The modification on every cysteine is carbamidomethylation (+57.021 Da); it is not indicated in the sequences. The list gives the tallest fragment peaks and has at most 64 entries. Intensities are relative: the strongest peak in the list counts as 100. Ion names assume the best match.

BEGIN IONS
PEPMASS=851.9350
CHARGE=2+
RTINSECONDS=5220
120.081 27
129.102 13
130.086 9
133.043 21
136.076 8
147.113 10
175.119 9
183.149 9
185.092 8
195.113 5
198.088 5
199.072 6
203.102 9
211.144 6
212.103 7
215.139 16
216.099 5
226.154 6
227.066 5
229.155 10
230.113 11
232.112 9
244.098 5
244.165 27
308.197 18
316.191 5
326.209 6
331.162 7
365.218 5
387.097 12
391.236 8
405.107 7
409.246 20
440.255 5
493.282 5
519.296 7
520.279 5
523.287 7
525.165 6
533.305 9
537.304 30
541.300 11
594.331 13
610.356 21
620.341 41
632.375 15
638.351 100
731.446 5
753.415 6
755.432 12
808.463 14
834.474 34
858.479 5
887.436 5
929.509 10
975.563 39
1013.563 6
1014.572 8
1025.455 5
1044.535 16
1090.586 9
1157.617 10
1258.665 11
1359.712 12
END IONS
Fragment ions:
ion	m/z
y9	1044.535
y12	1359.712
y11	1258.665
y8	929.509
y10	1157.617
y1	175.119
b2-17	199.072
b2	216.099
b2-18	198.088
Candidates, best first:
#1 NTQTTLDAELEQIAR, probability 90%
Elemental formula: C70H119N21O28; Calculated monoisotopic mass: 1701.8533 Da; Precursor mass error: +1.2 ppm; Share of listed intensity explained: 10%; Bonds covered: 7 of 14; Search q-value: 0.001; Observed mass: 1701.855 Da; Order taken from the database: N1-T2, A8-A14

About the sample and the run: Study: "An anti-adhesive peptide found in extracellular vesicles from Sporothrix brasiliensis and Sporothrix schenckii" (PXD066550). Species sampled: Sporothrix sp. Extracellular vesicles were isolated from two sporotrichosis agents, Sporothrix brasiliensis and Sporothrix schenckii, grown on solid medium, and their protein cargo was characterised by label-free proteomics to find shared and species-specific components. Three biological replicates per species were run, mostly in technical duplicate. Enzyme: trypsin. Measured on Orbitrap Exploris 480 (HCD).